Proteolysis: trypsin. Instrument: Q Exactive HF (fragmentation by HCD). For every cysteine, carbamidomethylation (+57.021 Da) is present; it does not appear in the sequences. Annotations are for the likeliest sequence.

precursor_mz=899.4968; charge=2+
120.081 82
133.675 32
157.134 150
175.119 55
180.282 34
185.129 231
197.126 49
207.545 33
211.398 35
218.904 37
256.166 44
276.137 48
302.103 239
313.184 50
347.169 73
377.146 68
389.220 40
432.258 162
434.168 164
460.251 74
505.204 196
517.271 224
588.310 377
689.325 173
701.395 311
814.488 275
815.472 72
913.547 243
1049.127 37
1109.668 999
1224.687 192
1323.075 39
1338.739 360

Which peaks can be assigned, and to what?
120.081	F immonium
157.134	a2
175.119	y1
185.129	b2
256.166	b3
276.137	AGF internal
313.184	b4
377.146	FND internal
389.220	LAGF internal
432.258	a5
434.168	GFND internal
460.251	b5
517.271	y5
588.310	y6
689.325	b7
701.395	y7
814.488	y8
913.547	y9
1109.668	y11
1224.687	y12
1338.739	b14

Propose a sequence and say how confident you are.
ALAGFNDPVVLLAGGLDR, 99%